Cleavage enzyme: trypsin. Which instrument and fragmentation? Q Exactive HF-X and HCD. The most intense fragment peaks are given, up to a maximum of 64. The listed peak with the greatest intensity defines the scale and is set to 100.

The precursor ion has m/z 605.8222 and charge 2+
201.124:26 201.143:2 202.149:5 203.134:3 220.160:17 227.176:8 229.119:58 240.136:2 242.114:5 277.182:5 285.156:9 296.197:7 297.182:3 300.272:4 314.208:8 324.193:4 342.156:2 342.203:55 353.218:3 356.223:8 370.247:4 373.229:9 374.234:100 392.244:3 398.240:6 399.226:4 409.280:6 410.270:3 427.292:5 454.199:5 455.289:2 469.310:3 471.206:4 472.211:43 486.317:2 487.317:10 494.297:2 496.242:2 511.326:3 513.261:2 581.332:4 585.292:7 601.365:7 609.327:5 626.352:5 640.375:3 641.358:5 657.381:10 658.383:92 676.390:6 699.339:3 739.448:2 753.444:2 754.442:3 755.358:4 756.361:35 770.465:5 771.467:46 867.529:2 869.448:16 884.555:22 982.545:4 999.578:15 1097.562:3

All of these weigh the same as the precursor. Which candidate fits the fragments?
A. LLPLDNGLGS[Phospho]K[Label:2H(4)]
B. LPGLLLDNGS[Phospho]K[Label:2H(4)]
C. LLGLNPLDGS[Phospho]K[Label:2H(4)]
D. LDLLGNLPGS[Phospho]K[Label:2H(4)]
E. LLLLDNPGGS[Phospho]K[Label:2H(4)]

Best fit: D

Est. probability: 99%
Ion assignments: 201.124 [a2]; 220.160 [y2-H3PO4]; 227.176 [int(LL)]; 229.119 [b2]; 277.182 [y3-H3PO4]; 285.156 [int(LGN)]; 314.208 [a3]; 324.193 [b3-H2O]; 342.203 [b3]; 374.234 [y4-H3PO4]; 398.240 [int(LLGN)]; 399.226 [int(DLLG)]; 427.292 [a4]; 454.199 [y4-H2O]; 455.289 [b4]; 472.211 [y4]; 487.317 [y5-H3PO4]; 494.297 [b5-H2O]; 585.292 [y5]; 601.365 [y6-H3PO4]; 609.327 [b6-NH3]; 626.352 [b6]; 658.383 [y7-H3PO4]; 699.339 [y6]; 756.361 [y7]; 771.467 [y8-H3PO4]; 869.448 [y8]; 884.555 [y9-H3PO4]; 999.578 [y10-H3PO4]; 1097.562 [y10]